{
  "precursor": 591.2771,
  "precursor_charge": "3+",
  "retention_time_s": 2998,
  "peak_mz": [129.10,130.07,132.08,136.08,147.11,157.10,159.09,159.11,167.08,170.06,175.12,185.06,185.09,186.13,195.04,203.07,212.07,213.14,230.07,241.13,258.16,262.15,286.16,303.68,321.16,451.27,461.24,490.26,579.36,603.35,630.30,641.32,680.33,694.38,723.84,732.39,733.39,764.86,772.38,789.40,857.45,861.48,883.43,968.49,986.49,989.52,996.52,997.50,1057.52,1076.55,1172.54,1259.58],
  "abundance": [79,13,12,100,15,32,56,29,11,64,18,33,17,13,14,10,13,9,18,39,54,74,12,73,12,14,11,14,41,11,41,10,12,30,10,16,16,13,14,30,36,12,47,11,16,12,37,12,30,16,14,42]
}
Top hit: DNPSVSDAEYDKLYR
Assignment confidence: 99%
Modifications: none
Calculated mass: 1770.8061 Da
Error: +1.9 ppm
Share of listed intensity explained: 31%
Bond coverage: 10 of 14
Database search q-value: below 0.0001
Protein: DNA ligase (ligA, Q8DT49)
Measured neutral mass: 1770.809 Da
Fragment assignments:
mz,ion
136.08,imm Y
175.12,y1
212.07,b2-H2O
230.07,b2
321.16,y2-NH3
451.27,y3
579.36,y4
630.30,y10(2+)
694.38,y5
857.45,y6
968.49,y7-H2O
986.49,y7
1057.52,y8
1172.54,y9
1259.58,y10

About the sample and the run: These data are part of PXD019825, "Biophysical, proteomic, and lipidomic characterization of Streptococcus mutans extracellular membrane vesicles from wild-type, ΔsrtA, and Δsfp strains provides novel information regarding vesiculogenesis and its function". The origin of the sample is Streptococcus mutans serotype C. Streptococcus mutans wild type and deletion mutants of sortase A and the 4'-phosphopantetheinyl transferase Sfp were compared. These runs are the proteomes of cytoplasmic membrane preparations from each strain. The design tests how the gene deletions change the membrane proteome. Sample details: material: cytoplasmic membrane; medium: Terleckyj defined medium; genotype: wild type. Proteolysis was carried out with trypsin. Note that the instrument was Q Exactive HF.